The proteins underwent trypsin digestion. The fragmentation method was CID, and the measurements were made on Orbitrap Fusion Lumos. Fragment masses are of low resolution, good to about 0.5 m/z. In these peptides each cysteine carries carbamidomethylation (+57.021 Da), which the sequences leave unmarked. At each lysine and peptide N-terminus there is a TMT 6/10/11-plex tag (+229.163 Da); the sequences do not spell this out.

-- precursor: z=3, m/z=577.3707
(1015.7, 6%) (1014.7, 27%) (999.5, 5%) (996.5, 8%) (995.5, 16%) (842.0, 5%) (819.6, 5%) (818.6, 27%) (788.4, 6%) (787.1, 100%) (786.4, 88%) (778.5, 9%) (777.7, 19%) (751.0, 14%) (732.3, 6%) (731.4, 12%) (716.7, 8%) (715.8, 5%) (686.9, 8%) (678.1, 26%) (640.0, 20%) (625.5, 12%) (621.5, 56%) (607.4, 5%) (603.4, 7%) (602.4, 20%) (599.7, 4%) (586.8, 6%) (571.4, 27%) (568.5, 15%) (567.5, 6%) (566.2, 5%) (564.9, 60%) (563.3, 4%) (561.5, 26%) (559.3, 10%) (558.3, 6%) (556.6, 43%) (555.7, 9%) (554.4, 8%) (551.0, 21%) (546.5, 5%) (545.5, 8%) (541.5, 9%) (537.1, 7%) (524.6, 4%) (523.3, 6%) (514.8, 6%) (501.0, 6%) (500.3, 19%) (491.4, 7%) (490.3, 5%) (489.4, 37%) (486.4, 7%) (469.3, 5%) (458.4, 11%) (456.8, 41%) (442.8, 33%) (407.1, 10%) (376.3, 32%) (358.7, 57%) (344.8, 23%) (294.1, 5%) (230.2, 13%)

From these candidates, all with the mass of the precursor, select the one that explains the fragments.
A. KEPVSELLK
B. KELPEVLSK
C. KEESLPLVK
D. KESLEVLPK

A. In terms of matched b and y ions, the counts are 16 for A, 6 for B, 8 for C and 9 for D.

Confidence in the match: firm, 99%
Ion assignments:
b(2)++: 358.7
y(1): 376.3
b(4)++: 456.8
y(2): 489.4
y(2) M+1: 490.3
b(5)-H2O++: 491.4
b(5)++: 500.3
y(8)-H2O++: 563.3
b(6)++: 564.9
prec-H2O+++: 571.4
y(3): 602.4
y(3) M+1: 603.4
b(7)++: 621.5
b(8)++: 678.1
y(4): 731.4
y(4) M+1: 732.3
y(5): 818.6
y(5) M+1: 819.6
b(5): 999.5
y(7): 1014.7
y(7) M+1: 1015.7